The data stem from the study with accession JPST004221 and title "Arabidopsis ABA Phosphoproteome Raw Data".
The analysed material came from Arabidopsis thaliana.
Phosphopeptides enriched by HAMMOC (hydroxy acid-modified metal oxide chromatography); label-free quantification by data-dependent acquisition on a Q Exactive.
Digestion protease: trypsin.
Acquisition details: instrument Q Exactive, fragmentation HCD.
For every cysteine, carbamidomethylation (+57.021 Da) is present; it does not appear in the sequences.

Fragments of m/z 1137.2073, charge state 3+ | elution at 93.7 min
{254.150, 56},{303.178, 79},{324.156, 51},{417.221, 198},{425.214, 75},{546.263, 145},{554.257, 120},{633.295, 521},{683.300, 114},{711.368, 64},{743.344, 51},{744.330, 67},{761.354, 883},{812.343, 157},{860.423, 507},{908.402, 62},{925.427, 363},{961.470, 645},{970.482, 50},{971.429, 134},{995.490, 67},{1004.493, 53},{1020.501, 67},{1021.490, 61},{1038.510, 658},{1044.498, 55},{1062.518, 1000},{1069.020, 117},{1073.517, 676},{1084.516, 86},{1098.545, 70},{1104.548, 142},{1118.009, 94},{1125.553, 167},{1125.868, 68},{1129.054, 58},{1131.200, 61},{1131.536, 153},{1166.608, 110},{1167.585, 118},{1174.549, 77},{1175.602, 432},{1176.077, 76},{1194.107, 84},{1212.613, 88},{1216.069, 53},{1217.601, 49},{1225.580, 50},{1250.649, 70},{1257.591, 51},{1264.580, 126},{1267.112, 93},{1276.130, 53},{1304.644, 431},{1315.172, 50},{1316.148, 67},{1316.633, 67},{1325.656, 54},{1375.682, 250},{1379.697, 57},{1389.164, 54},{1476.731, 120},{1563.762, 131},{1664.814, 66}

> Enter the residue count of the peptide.
Residue count: 31.

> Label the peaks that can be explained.
254.150: b3-H3PO4, 303.178: y2, 324.156: int(PPE), 417.221: y3, 425.214: b5-H3PO4, 546.263: y4, 554.257: b6-H3PO4, 633.295: y5, 683.300: b7-H3PO4, 743.344: y6-H2O, 744.330: y6-NH3, 761.354: y6, 812.343: b8-H3PO4, 860.423: y7, 925.427: b9-H3PO4, 961.470: y8, 1004.493: b20-H3PO4++, 1038.510: b10-H3PO4, 1044.498: y9-H2O, 1062.518: y9, 1069.020: b21-H3PO4++, 1073.517: y20++, 1104.548: precursor-H3PO4+++, 1118.009: b21++, 1125.553: b22-H3PO4++, 1129.054: y21-NH3++, 1131.200: precursor-H2O+++, 1131.536: precursor-NH3+++, 1166.608: b11-H3PO4, 1174.549: b22++, 1175.602: y10, 1176.077: b23-H3PO4++, 1194.107: y22++, 1216.069: b23-H2O++, 1250.649: y23++, 1264.580: b11, 1304.644: y11, 1315.172: y24++, 1375.682: y12, 1379.697: y25++, 1389.164: b26++, 1476.731: y13, 1563.762: y14, 1664.814: y15

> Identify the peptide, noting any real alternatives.
AS[+79.9663]LGNEEELIKPPESATSTAELTTVQSENQR (confidence 99%)

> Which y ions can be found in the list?
y2, y3, y4, y5, y6, y7, y8, y9, y10, y11, y12, y13, y14, y15, y20, y22, y23, y24 and y25.